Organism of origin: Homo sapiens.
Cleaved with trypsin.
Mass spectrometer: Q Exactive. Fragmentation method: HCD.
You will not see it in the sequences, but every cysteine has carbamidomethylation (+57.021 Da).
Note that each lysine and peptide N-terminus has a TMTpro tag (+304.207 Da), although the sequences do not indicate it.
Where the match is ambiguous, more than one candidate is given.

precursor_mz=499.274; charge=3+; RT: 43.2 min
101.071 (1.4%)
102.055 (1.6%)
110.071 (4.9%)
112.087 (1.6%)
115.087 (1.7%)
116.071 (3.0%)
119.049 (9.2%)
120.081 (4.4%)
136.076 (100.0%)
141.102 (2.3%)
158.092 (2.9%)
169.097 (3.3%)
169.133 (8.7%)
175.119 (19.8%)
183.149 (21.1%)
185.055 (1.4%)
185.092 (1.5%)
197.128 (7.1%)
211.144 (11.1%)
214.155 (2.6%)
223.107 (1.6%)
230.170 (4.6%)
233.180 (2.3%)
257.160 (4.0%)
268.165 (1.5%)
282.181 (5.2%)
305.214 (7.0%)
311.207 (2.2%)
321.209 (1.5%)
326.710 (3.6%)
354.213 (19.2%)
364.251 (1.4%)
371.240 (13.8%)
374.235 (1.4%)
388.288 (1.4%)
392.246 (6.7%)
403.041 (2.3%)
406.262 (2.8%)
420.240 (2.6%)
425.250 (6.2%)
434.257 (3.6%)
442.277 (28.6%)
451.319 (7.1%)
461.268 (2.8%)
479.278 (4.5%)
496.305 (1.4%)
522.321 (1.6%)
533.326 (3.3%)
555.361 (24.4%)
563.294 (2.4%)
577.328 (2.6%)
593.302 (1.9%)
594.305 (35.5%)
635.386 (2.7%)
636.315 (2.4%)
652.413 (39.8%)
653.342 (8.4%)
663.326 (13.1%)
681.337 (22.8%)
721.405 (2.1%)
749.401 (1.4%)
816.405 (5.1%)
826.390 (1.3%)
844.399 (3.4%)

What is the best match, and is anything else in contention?
SSDSYPLAPVR
Probability: 0.99
Could also be: n/a

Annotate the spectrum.
112.087 → imm(R-17)
136.076 → imm(Y)
141.102 → int(AP-28)
158.092 → y1-17
169.097 → int(AP)
169.133 → int(PV-28)
175.119 → y1
183.149 → int(PL-28)
197.128 → int(PV)
211.144 → int(PL)
257.160 → y2-17
268.165 → int(APV)
282.181 → int(PLA)
305.214 → whole tag
326.710 → y6^2
354.213 → y3-17
364.251 → a1
371.240 → y3
392.246 → b1
425.250 → y4-17
442.277 → y4
461.268 → b2-18
479.278 → b2
555.361 → y5
594.305 → b3
635.386 → y6-17
652.413 → y6
653.342 → a4
663.326 → b4-18
681.337 → b4
816.405 → a5
826.390 → b5-18
844.399 → b5

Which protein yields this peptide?
Rho GTPase-activating protein 29 (ARHGAP29, Q52LW3), residues 1143 to 1153.